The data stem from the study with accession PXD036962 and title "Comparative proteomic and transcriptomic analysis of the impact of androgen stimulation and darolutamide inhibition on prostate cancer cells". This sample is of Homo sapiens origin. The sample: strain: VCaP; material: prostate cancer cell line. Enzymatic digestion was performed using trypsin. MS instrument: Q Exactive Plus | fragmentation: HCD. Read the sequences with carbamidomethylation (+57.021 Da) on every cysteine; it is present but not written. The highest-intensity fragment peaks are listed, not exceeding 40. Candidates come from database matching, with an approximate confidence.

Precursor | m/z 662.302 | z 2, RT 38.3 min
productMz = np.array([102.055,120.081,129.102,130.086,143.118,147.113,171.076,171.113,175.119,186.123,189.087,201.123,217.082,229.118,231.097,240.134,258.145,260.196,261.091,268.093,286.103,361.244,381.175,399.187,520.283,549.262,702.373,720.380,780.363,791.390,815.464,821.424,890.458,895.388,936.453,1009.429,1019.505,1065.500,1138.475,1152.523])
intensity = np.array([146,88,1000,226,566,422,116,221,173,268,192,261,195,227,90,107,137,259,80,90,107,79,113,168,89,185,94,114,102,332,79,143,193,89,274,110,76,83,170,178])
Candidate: GKENDMEMEIK
Match confidence: near certain
Mods: none
Molecular formula: C53H90N14O21S2
Calculated mass: 1322.5846 Da
Matched intensity: 38%
Protein: ESF1 homolog (ESF1, Q9H501)
Protein positions: 596-606
Taxon: Homo sapiens
Neutral mass: 1322.589 Da
Residues whose order the peaks leave open: G1-K2, M6-E7, M8-E9
Peak assignments: imm. E = 102.055, y1-H2O = 129.102, y1-NH3 = 130.086, y1 = 147.113, b2 = 186.123, y2 = 260.196, y4 = 520.283, y6 = 780.363, y7 = 895.388, y8 = 1009.429, y9 = 1138.475
Apparently also in the isolation window: GLSEDTTEETLK [z=2] - b2 = 171.113, b3 = 258.145, y3 = 361.244, y6 = 720.380, y7 = 821.424, y8 = 936.453, y9 = 1065.500, y10 = 1152.523